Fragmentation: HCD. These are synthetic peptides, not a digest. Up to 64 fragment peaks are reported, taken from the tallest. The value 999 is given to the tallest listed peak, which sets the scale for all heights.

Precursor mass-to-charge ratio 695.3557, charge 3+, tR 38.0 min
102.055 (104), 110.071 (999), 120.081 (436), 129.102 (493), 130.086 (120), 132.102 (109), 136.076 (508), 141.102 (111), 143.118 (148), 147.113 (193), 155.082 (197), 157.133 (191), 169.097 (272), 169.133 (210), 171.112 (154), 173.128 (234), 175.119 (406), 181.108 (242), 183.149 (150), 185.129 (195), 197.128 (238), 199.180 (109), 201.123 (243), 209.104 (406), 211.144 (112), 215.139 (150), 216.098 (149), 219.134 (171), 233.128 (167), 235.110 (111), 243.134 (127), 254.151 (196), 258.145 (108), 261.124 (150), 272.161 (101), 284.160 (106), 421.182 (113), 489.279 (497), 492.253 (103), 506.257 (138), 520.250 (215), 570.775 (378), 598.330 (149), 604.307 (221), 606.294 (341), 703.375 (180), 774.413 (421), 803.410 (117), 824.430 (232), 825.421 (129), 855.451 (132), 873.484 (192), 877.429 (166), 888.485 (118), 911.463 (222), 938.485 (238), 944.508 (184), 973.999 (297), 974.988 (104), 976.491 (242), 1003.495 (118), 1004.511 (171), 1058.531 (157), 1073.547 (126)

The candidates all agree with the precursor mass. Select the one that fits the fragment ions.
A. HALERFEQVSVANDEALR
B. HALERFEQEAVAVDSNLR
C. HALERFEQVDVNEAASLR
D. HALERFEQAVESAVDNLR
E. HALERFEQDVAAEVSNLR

B fits best. Tally of matched b and y ions: 6 for A, 13 for B, 6 for C, 7 for D and 7 for E.

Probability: 99%
Fragment matches: {"y1 +R": 175.12, "y4 +SNL": 489.28, "y5 +D": 604.31, "y6 +V": 703.38, "y7 +A": 774.41, "y8 +V": 873.48, "y9 +A": 944.51, "y16++": 938.49, "y17++ +A": 974.00, "b2 +HA": 209.10, "b8++": 506.26, "b9++ +E": 570.78, "b10++ +A": 606.29, "a2": 181.11, "internal AV-CO": 143.12, "internal AL-CO": 157.13, "internal AV": 171.11, "internal AL": 185.13, "internal LE-CO": 215.14, "internal LE": 243.13, "E immonium": 102.06, "H immonium": 110.07, "F immonium": 120.08}